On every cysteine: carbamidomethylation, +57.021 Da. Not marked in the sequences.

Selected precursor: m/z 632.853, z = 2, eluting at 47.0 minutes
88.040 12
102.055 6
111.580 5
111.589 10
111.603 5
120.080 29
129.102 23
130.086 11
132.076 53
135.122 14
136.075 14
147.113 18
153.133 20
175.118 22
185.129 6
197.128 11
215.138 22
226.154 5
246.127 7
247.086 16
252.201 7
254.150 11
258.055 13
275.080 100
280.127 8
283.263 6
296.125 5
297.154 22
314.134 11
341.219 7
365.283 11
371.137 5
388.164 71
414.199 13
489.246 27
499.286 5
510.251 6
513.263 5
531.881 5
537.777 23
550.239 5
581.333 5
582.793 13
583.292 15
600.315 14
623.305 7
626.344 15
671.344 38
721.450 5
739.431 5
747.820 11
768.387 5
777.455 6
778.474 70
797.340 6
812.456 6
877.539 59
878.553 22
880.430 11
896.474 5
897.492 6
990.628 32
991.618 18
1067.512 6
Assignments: 102.055 -> E immonium, 135.122 -> y1-18, 153.133 -> y1, 247.086 -> a2, 252.201 -> y2, 258.055 -> b2-17, 275.080 -> b2, 341.219 -> int NLL, 365.283 -> y3, 371.137 -> b3-17, 388.164 -> b3, 414.199 -> int GENL, 721.450 -> y6, 778.474 -> y7, 877.539 -> y8, 990.628 -> y9
Best candidate: NCLVGENLLVK[Label:13C(6)]
Confidence: 99%
Competing matches: -
Modifications: a heavy SILAC label on K11
Chemical formula: C48[13C]6H95N15O17S
Intensity explained: 43%
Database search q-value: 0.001
Observed mass: 1263.691 Da

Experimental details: Source species: Mus musculus. Sample conditions: medium: heavy lysine (13C6-lysine) diet. The enzyme used for digestion was trypsin. Which instrument and fragmentation? Q Exactive and HCD.